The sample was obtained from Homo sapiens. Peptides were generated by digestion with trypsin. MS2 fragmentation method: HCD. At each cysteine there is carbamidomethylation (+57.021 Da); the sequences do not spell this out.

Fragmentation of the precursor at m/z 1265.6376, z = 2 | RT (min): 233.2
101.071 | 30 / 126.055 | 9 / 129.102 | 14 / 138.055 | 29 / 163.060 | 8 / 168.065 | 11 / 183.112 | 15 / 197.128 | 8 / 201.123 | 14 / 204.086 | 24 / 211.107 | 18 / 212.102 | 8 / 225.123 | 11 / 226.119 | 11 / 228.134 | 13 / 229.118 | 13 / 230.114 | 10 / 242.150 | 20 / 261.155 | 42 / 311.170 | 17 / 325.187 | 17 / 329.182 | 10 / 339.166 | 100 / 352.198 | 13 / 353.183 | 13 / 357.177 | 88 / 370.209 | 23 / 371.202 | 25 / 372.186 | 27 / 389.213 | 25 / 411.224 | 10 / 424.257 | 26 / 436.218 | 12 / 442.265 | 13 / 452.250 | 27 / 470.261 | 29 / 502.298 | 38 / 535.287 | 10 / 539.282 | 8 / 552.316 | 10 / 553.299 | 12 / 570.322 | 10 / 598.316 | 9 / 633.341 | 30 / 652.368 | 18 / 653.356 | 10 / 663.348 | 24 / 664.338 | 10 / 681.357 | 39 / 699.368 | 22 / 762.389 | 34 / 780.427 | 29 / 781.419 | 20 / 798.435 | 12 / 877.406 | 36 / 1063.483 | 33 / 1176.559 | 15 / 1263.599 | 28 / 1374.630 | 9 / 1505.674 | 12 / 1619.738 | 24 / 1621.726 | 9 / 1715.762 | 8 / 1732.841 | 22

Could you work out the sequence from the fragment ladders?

The precursor ion at m/z 1265.6376 carries charge 2+, so its neutral mass is 2529.261 Da.

y series, reading in from the C-terminus, initial value water plus a proton (19.018):
y2 261.155: +242.137 = a gap that may be E + L/I, or K + N (this step gives no order)
y3 389.213: +128.058 = Q
y4 502.298: +113.085 = L/I
y5 633.341: +131.043 = M
y6 762.389: +129.048 = E
y7 877.406: +115.017 = D
y8 1063.483: +186.077 = W
y9 1176.559: +113.076 = L/I
y10 1263.599: +87.040 = S
y(n) 1619.738: +356.139 = a gap, not read here
y(n) 1732.841: +113.103 = L/I
Step from the final y ion to the whole peptide (MH+): 797.43 = a gap, not read here

Take a proton (1.007) as the start and read the b series from the N-terminus:
b2 229.118: +228.111 = a gap that may be D + L/I, or E + V, or M + P (this step gives no order)
b3 357.177: +128.059 = Q
b4 470.261: +113.084 = L/I
b5 598.316: +128.055 = Q
b6 699.368: +101.052 = T
b7 798.435: +99.067 = V

The steps fix [gap 228.111]QLQTVL[gap 356.139]SLWDEMLQ[gap 242.137], where a mass stands for residues that they leave open. L = Leu or Ile.

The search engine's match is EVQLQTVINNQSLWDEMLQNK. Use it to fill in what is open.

The gap of 228.111 is EV, calculated 228.111.
The gap of 356.139 is NNQ, calculated 356.144.
The gap of 242.137 is NK, calculated 242.138.
Peptide mass: 2529.253 Da (calculated).

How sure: 99%
Identified fragments: 101.071 Imm-Q | 129.102 y1-H2O | 201.123 a2 | 211.107 b2-H2O | 212.102 internal-QT-H2O | 228.134 internal-VQ | 229.118 b2 | 230.114 internal-QT | 242.150 internal-QL | 261.155 y2 | 329.182 a3 | 339.166 b3-H2O | 357.177 b3 | 370.209 internal-QLQ | 371.202 y3-H2O | 372.186 y3-NH3 | 389.213 y3 | 442.265 a4 | 452.250 b4-H2O | 470.261 b4 | 502.298 y4 | 570.322 a5 | 598.316 b5 | 633.341 y5 | 681.357 b6-H2O | 699.368 b6 | 762.389 y6 | 780.427 b7-H2O | 781.419 b7-NH3 | 798.435 b7 | 877.406 y7 | 1063.483 y8 | 1176.559 y9 | 1263.599 y10 | 1374.630 y11-NH3 | 1619.738 y13 | 1732.841 y14